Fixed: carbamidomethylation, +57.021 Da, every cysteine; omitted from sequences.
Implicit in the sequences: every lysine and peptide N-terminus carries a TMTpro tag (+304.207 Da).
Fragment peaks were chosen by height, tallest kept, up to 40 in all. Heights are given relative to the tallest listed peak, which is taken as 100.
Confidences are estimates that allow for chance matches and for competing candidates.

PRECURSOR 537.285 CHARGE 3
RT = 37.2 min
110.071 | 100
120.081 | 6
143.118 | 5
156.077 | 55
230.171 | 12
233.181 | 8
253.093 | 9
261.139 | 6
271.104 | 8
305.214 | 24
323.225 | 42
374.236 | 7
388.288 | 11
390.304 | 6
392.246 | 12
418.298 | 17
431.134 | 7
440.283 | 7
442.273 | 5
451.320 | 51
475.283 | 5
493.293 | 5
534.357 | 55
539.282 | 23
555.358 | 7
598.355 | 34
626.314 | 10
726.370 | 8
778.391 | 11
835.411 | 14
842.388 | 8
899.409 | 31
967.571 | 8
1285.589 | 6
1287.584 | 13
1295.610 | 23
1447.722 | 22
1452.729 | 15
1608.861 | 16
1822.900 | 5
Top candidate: SM(+15.99)STDGLM(+15.99)K (almost certain)
Chemical formula: C54[13C]14H118N12[15N]4O23S2
Matched intensity: 39%
Bond coverage: 7 of 8
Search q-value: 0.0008
Stretches of unproven order: T4-D5
Peak identities: 534.36: y2-CH4SO, 451.32: y1, 598.36: y2, 899.41: b6, 305.21: intact tag, 539.28: b2, 835.41: b6-CH4SO, 392.25: b1, 778.39: b5-CH4SO, 626.31: b3, 842.39: b5, 475.28: b2-CH4SO

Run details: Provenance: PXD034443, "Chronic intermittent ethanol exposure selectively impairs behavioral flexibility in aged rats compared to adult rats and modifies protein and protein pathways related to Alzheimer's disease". Source organism: Rattus norvegicus. Proteolysis was carried out with trypsin. The experiment used Q Exactive HF as its mass spectrometer.